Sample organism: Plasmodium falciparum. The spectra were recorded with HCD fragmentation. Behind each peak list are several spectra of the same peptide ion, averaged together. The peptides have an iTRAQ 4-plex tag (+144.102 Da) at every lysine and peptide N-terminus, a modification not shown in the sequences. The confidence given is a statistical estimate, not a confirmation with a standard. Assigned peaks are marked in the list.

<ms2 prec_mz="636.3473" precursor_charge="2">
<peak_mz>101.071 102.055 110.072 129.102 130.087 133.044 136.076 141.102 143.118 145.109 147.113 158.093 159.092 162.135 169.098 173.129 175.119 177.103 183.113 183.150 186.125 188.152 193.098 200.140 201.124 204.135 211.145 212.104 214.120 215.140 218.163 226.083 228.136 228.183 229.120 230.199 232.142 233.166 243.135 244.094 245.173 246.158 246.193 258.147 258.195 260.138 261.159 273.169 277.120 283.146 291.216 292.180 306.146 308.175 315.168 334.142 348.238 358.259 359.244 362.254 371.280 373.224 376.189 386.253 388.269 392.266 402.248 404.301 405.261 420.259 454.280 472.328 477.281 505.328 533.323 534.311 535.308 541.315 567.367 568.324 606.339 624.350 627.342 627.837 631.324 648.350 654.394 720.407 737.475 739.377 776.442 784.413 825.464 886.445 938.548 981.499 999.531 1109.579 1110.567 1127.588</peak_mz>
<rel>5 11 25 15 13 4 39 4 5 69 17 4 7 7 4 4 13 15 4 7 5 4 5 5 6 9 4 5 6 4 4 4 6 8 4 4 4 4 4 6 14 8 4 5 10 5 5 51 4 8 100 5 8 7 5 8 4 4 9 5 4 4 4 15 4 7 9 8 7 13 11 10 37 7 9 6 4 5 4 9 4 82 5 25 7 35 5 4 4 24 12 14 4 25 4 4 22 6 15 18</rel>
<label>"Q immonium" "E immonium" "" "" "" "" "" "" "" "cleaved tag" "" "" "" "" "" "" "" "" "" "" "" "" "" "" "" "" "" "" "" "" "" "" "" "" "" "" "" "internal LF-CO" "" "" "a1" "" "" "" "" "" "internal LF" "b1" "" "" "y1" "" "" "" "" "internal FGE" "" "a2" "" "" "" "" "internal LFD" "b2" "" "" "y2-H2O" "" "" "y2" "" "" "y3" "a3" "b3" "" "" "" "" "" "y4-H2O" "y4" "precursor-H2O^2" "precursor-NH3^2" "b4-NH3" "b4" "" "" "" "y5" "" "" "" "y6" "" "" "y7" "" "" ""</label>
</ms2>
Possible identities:
1) QLFDFGEK - 99%
Modifications: only the fixed ones
Elemental formula: C54[13C]6H90N12[15N]2O16
Calculated monoisotopic mass: 1270.6801 Da
Share of listed intensity explained: 52%
Backbone bonds with an ion: 7 of 7
Stretches of unproven order: none